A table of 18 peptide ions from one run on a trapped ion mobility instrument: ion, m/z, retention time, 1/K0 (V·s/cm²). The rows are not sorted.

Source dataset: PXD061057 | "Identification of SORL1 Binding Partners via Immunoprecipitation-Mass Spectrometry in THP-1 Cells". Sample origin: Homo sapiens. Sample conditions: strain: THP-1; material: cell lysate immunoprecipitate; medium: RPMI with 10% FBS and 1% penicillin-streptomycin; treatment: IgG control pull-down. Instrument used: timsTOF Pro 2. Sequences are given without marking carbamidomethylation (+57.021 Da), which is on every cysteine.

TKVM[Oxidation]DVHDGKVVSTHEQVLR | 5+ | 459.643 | 10.4 min | 0.810
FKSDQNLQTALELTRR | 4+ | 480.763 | 22.0 min | 0.790
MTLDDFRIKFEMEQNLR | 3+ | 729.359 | 32.3 min | 0.959
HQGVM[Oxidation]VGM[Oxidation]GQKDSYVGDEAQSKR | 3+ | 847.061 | 8.8 min | 1.071
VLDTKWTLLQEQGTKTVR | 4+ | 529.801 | 23.5 min | 0.845
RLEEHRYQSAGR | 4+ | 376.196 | 5.4 min | 0.722
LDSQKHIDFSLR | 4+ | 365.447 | 16.9 min | 0.737
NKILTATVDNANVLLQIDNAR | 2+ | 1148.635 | 31.7 min | 1.258
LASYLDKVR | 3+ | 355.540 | 14.3 min | 0.740
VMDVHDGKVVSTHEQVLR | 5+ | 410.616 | 13.7 min | 0.774
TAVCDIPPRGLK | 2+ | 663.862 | 14.6 min | 0.947
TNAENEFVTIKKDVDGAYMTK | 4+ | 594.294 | 25.5 min | 0.869
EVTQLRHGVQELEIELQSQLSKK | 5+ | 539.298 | 33.7 min | 0.847
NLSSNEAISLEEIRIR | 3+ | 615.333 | 27.2 min | 0.886
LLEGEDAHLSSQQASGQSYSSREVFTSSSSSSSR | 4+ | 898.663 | 18.6 min | 1.097
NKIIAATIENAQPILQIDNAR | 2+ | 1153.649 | 30.3 min | 1.256
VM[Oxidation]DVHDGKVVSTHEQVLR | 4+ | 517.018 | 10.9 min | 0.861
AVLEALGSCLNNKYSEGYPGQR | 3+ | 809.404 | 25.7 min | 1.016